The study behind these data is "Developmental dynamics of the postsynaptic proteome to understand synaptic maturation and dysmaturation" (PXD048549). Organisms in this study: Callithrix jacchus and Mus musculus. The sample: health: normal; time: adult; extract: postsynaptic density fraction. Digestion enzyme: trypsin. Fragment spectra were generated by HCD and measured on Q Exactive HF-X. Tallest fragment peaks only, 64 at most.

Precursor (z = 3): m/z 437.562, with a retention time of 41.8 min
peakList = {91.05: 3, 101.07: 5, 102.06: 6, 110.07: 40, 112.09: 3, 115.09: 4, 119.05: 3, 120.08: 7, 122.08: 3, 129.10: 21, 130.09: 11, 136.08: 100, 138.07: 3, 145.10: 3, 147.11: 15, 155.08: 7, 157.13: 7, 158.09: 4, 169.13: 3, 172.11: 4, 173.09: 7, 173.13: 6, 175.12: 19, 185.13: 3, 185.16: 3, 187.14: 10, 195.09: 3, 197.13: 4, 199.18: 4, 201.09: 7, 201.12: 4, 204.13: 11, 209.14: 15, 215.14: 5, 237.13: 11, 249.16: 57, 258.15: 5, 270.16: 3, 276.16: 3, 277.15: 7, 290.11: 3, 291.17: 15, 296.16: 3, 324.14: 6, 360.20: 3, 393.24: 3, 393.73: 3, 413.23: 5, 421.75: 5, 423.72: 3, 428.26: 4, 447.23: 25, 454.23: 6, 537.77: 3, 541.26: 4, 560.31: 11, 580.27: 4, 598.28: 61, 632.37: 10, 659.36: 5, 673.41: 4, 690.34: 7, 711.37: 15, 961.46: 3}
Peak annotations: 147.11 [y1+ +K], 276.16 [y2+ +E], 423.72 [y7++], 961.46 [y8+ +D], 537.77 [y9++ +I], 237.13 [b2+ +HV], 129.10 [y1-H2O+], 130.09 [y1-NH3+], 258.15 [y2-H2O+], 447.23 [b4-H2O+], 560.31 [b5-H2O+], 209.14 [a2+], 102.06 [imm(E)], 110.07 [imm(H)], 112.09 [imm(R-NH3)]
Top hit: HVIDIDRGEEK
Confidence in the match: 99%
Could also be: none close
Modified residues: none | Elemental formula: C55H91N17O20 | Intensity explained: 27% | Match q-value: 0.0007 | Neutral mass: 1309.664 Da | Peptide ends: one end was not made by the enzyme